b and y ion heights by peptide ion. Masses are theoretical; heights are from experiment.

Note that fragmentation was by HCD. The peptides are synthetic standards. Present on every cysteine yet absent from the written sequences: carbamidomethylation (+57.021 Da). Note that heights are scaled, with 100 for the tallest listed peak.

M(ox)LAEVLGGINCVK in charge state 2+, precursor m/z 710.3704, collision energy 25
m/z 147.113, Int. 7 (y(1))
m/z 246.181, Int. 3 (y(2))
m/z 261.127, Int. 59 (b(2))
m/z 332.164, Int. 43 (b(3))
m/z 406.212, Int. 6 (y(3))
m/z 461.206, Int. 35 (b(4))
m/z 520.255, Int. 14 (y(4))
m/z 560.275, Int. 37 (b(5))
m/z 580.311, Int. 1 (y(11)²⁺)
m/z 633.339, Int. 5 (y(5))
m/z 673.359, Int. 18 (b(6))
m/z 690.360, Int. 21 (y(6))
m/z 730.380, Int. 6 (b(7))
m/z 747.382, Int. 100 (y(7))
m/z 787.402, Int. 4 (b(8))
m/z 860.466, Int. 86 (y(8))
m/z 900.486, Int. 4 (b(9))
m/z 959.534, Int. 43 (y(9))
m/z 1014.529, Int. 1 (b(10))
m/z 1088.577, Int. 50 (y(10))
m/z 1159.614, Int. 49 (y(11))
m/z 1174.559, Int. 1 (b(11))
m/z 1272.698, Int. 2 (y(12))
m/z 1273.628, Int. 1 (b(12))

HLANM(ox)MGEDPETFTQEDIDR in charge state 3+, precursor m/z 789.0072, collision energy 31
m/z 175.119, Int. 28 (y(1))
m/z 251.150, Int. 17 (b(2))
m/z 290.146, Int. 13 (y(2))
m/z 292.136, Int. 5 (b(5)²⁺)
m/z 322.187, Int. 4 (b(3))
m/z 357.657, Int. 3 (b(6)²⁺)
m/z 403.230, Int. 19 (y(3))
m/z 436.230, Int. 13 (b(4))
m/z 508.202, Int. 4 (b(9)²⁺)
m/z 518.257, Int. 22 (y(4))
m/z 583.266, Int. 14 (b(5))
m/z 621.250, Int. 3 (b(11)²⁺)
m/z 647.299, Int. 39 (y(5))
m/z 675.812, Int. 13 (y(11)²⁺)
m/z 714.306, Int. 25 (b(6))
m/z 771.328, Int. 13 (b(7))
m/z 775.358, Int. 42 (y(6))
m/z 876.406, Int. 72 (y(7))
m/z 900.370, Int. 24 (b(8))
m/z 1015.397, Int. 100 (b(9))
m/z 1023.474, Int. 49 (y(8))
m/z 1124.522, Int. 41 (y(9))
m/z 1241.493, Int. 10 (b(11))
m/z 1253.564, Int. 13 (y(10))
m/z 1350.617, Int. 19 (y(11))

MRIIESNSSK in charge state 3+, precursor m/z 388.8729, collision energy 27
m/z 147.113, Int. 79 (y(1))
m/z 201.120, Int. 14 (b(3)²⁺)
m/z 234.145, Int. 72 (y(2))
m/z 288.149, Int. 53 (b(2))
m/z 321.177, Int. 40 (y(3))
m/z 322.183, Int. 10 (b(5)²⁺)
m/z 401.233, Int. 90 (b(3))
m/z 435.220, Int. 28 (y(4))
m/z 514.317, Int. 78 (b(4))
m/z 522.252, Int. 100 (y(5))
m/z 643.360, Int. 28 (b(5))
m/z 651.294, Int. 51 (y(6))
m/z 730.392, Int. 12 (b(6))
m/z 764.378, Int. 8 (y(7))

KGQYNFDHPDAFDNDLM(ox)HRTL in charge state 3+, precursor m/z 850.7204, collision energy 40
m/z 132.102, Int. 7 (y(1))
m/z 186.124, Int. 23 (b(2))
m/z 233.150, Int. 6 (y(2))
m/z 314.182, Int. 31 (b(3))
m/z 389.251, Int. 50 (y(3))
m/z 477.246, Int. 19 (b(4))
m/z 495.725, Int. 16 (b(8)²⁺)
m/z 526.310, Int. 100 (y(4))
m/z 591.289, Int. 15 (b(5))
m/z 601.765, Int. 53 (b(10)²⁺)
m/z 673.345, Int. 17 (y(5))
m/z 738.357, Int. 13 (b(6))
m/z 786.429, Int. 22 (y(6))
m/z 853.384, Int. 75 (b(7))
m/z 990.443, Int. 39 (b(8))
m/z 1015.499, Int. 11 (y(8))